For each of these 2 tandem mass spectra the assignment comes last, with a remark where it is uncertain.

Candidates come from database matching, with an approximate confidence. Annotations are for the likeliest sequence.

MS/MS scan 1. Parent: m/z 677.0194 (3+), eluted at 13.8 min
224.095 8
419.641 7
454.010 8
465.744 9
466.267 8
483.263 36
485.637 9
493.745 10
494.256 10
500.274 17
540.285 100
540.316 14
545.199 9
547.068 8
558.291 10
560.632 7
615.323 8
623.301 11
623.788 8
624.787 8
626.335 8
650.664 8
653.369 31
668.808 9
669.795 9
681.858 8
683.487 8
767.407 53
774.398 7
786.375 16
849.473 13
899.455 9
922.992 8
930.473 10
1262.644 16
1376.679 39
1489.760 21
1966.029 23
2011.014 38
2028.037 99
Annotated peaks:
| m/z | ion |
|---|---|
| 483.263 | y5 |
| 540.285 | y6 |
| 653.369 | y7 |
| 767.407 | y8 |
| 930.473 | y9 |
| 465.744 | y9 2+ |
| 615.323 | y17 3+ |
| 545.199 | b5 |
| 786.375 | b7 |
| 899.455 | b8 |
| 493.745 | b9 2+ |
| 1262.644 | b11 |
| 1376.679 | b12 |
| 1489.760 | b13 |
Peptide candidates:
1. ANM[+15.9949]PDKIISLYNIGPAAS[-18.0106]R (65%)
2. ANMP[+15.9949]DKIISLYNIGPAAS[-18.0106]R (20%)
3. something else (15%)
Neutral mass: 2028.036 Da

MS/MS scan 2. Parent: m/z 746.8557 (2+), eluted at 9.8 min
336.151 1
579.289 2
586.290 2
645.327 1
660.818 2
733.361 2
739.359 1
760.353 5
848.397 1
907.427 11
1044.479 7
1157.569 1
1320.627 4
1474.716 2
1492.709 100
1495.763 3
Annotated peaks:
| m/z | ion |
|---|---|
| 645.327 | y5 |
| 760.353 | y6 |
| 907.427 | y7 |
| 1044.479 | y8 |
| 1157.569 | y9 |
| 579.289 | y9 2+ |
| 1320.627 | y10 |
| 660.818 | y10 2+ |
| 336.151 | b3 |
| 586.290 | b5 |
| 733.361 | b6 |
| 848.397 | b7 |
| 1492.709 | prec |
Peptide candidates:
1. TAYLHFN[+0.9840]ENVQR (98%)
Intensity explained: 95% | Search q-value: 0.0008 | Neutral mass: 1491.697 Da | Order taken from the database: T1-A2, E8-R12

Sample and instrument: enzyme=trypsin. Instrument = timsTOF Pro; fragmentation = CID.